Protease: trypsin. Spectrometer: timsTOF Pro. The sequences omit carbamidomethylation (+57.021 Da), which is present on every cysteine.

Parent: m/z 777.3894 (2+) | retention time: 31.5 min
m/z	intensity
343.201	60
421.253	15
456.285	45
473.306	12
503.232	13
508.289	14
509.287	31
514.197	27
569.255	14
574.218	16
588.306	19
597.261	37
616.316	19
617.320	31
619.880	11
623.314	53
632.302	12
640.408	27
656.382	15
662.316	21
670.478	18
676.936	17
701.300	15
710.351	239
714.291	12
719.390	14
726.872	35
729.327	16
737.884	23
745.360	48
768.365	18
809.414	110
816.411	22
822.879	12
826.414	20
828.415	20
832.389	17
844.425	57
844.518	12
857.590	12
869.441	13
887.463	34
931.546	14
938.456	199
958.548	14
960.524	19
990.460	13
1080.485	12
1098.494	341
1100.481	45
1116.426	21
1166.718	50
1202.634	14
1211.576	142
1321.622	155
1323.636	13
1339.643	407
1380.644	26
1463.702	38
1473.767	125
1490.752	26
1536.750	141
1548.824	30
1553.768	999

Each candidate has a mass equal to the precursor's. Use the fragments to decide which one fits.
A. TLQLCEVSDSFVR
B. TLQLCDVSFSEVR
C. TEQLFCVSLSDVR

Answer: A
The matched b and y ions number 15 for A, 8 for B and 1 for C.

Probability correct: 99%
Peak identities: 421.253 y_3, 508.289 y_4, 623.314 y_5, 710.351 y_6, 809.414 y_7, 938.456 y_8, 1098.494 y_9, 1211.576 y_10, 1339.643 y_11, 726.872 y_12^2+, 343.201 b_3, 456.285 b_4, 616.316 b_5, 745.360 b_6, 844.425 b_7, 1080.485 y_9-H2O, 1321.622 y_11-H2O, 826.414 b_7-H2O, 1553.768 precursor